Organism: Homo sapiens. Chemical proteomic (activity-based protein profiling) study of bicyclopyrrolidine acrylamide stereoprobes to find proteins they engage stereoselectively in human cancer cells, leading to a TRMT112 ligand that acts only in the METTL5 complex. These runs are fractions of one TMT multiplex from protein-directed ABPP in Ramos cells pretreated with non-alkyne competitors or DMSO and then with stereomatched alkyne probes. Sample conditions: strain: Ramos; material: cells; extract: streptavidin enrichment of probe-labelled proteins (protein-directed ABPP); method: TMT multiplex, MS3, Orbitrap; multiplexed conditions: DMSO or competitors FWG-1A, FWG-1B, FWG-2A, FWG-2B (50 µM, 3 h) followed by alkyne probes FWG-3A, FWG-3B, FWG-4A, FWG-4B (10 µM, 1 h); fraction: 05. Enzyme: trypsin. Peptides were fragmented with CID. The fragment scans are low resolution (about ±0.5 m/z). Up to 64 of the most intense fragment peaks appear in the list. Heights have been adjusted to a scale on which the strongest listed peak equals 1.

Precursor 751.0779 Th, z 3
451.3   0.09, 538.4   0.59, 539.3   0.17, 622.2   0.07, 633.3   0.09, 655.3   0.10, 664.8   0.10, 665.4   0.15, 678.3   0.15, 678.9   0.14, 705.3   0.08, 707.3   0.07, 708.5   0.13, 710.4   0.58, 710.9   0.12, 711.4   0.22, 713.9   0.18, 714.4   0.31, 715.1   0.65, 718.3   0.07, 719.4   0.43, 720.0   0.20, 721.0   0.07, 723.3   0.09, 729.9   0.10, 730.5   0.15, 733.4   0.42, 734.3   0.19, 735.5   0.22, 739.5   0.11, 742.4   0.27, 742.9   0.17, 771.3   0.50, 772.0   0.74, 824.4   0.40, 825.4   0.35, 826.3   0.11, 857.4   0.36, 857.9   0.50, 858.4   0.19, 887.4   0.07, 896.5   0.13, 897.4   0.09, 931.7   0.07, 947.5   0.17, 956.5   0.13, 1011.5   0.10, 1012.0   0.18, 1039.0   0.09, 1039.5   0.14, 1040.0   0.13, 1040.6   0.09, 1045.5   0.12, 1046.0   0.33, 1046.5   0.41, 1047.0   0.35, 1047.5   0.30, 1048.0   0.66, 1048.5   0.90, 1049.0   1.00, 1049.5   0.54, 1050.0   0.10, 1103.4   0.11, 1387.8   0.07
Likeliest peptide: (+304.21)-STESDVK(+304.21)ADGDSK(+304.21)
Confidence in the match: very high
Not ruled out: -
Elemental formula: C76[13C]21H162N18[15N]6O35; Calculated mass: 2250.2161 Da; Mass error: -1.9 ppm; Species: Homo sapiens; Measured neutral mass: 2250.212 Da
Fragment annotation: y1 = 451.3, y2 = 538.4, y2+i = 539.3, b3 = 622.2, y7^2 = 664.8, b7^2 = 678.3, y4 = 710.4, b8^2 = 713.9, b9^2 = 771.3, y9^2 = 772.0, b5 = 824.4, b11^2 = 857.9, y6 = 896.5, y6+i = 897.4